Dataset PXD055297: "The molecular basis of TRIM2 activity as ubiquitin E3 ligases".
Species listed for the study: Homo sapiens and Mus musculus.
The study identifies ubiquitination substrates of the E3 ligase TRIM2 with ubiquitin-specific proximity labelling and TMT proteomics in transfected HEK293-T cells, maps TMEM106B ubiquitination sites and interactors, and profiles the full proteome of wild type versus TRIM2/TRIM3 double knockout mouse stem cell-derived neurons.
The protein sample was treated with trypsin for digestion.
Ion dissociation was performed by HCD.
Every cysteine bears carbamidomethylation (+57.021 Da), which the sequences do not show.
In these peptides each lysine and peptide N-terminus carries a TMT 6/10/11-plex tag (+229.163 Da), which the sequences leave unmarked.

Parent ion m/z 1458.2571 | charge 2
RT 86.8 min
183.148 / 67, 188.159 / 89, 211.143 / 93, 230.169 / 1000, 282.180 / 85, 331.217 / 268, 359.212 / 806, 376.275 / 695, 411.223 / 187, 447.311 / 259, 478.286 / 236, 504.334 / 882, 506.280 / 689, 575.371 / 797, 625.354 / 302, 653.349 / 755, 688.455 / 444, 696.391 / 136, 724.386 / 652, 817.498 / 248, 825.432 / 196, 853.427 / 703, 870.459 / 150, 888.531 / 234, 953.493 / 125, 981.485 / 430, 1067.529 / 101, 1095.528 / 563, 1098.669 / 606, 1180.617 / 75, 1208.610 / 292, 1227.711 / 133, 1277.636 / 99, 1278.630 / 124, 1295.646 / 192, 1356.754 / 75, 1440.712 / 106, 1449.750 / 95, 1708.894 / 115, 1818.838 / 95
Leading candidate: EFFAEQNLSYTEEPLAEIAGAK
Assignment confidence: 0.99
Alternative assignments: nothing close
Modifications: only the fixed ones
Formula: C127[13C]8H205N27[15N]2O42
Monoisotopic mass: 2914.5006 Da
Explained intensity: 96%
Cleavages seen: 19 of 21
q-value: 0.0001
Protein's organism: Mus musculus
Order not fixed by the main ion series: Y10-T11, P14-L15
Annotated peaks:
  230.169 intact tag
  504.334 y3
  359.212 b1
  575.371 y4
  653.349 b3
  853.427 b5
  376.275 y1
  506.280 b2
  724.386 b4
  1098.669 y9
  1095.528 b7
  688.455 y5
  981.485 b6
  625.354 a3
  1208.610 b8
  331.217 a1
  447.311 y2
  817.498 y6
  478.286 a2
  888.531 y7
  825.432 a5
  1295.646 b9
  411.223 int. EPLA
  696.391 a4
  1227.711 y10
  953.493 a6
  1278.630 b9-H2O 13C
  1067.529 a7
  1277.636 b9-H2O
  1449.750 parent-NH3²⁺
  211.143 int. PL
  282.180 int. PLA
  1356.754 y11
  1180.617 a8
  183.148 int. PL-CO